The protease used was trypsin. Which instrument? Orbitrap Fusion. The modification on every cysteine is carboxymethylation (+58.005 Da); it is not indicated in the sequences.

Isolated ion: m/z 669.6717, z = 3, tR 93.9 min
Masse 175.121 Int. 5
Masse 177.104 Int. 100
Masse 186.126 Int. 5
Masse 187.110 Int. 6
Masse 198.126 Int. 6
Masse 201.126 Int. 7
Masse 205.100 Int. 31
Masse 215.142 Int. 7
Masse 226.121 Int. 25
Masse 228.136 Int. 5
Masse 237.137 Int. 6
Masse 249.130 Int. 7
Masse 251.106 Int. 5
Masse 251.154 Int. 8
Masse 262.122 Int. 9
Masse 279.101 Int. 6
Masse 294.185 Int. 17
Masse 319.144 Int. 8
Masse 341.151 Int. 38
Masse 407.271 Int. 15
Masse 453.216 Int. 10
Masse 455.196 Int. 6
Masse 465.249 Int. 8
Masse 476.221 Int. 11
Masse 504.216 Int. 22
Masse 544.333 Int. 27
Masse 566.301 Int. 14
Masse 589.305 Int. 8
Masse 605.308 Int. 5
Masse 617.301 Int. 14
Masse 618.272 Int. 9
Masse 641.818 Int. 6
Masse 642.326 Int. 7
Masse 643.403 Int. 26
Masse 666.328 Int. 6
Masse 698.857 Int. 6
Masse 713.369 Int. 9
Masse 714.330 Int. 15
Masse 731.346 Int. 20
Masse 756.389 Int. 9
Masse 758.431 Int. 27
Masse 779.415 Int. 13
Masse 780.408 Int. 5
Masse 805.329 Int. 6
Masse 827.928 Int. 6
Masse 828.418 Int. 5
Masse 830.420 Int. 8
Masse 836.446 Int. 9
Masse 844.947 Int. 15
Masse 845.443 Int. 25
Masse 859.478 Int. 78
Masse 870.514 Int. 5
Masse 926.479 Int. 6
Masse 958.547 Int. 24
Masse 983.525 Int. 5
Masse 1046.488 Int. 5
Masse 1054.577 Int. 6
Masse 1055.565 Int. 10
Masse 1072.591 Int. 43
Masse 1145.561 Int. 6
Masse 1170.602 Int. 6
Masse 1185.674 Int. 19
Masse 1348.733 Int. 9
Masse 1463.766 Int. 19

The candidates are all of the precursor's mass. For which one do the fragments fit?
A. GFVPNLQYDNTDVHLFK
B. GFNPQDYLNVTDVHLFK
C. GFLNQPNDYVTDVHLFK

It is B, GFNPQDYLNVTDVHLFK. Matched b and y ions per candidate: 8 for A, 14 for B and 8 for C.

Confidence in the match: near certain
Peak identities: a2 (177.104), internal-PQ-CO (198.126), internal-VT (201.126), b2 (205.100), internal-PQ (226.121), internal-LN (228.136), internal-VH (237.137), internal-DY-CO (251.106), internal-HL (251.154), internal-FN (262.122), internal-DY (279.101), y2 (294.185), b3 (319.144), internal-PQD (341.151), y3 (407.271), internal-TDVH (453.216), internal-NPQD (455.196), internal-DVHL (465.249), internal-PQDY (504.216), y4 (544.333), internal-PQDYL (617.301), y5 (643.403), internal-PQDYLN (731.346), y6 (758.431), b7-NH3 (805.329), y14²⁺ (844.947), y14²⁺ M+1 (845.443), y7 (859.478), y8 (958.547), y9-H2O (1054.577), y9-NH3 (1055.565), y9 (1072.591), y10 (1185.674), y11 (1348.733), y12 (1463.766)